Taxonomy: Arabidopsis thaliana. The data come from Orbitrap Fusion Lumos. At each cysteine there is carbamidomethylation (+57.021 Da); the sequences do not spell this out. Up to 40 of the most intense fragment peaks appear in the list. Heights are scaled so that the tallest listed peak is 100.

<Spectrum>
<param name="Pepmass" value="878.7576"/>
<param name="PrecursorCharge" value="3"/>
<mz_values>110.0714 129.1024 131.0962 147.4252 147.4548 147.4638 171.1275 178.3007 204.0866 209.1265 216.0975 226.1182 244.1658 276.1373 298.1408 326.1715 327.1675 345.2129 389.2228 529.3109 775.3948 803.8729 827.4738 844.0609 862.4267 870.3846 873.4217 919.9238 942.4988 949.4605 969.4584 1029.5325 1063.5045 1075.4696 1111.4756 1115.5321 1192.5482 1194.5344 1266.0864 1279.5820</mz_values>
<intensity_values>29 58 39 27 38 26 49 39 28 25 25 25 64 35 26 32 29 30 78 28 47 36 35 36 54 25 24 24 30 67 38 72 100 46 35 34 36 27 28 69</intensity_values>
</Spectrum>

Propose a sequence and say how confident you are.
{"M[+15.9949]KLPLDIDSPTQSENSSSSQQTPK": "very strong, 99%"}

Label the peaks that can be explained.
1063.5045: y10
389.2228: b3
1029.5325: b9
1279.5820: y12
949.4605: y9
244.1658: y2
129.1024: y1-H2O
862.4267: y8
775.3948: y7
1192.5482: y11
827.4738: b7
276.1373: b2
326.1715: internal PLD
345.2129: y3
942.4988: b8
327.1675: internal PTQ
216.0975: internal QS

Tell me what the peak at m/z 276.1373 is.
That peak, m/z 276.1373, is b2: the first 2 residues (MK), charge 1+.

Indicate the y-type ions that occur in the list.
y2, y3, y7, y8, y9, y10, y11 and y12.

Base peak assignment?
Assignment for m/z 1063.5045: y10, i.e. the last 10 residues (NSSSSQQTPK), charge 1+.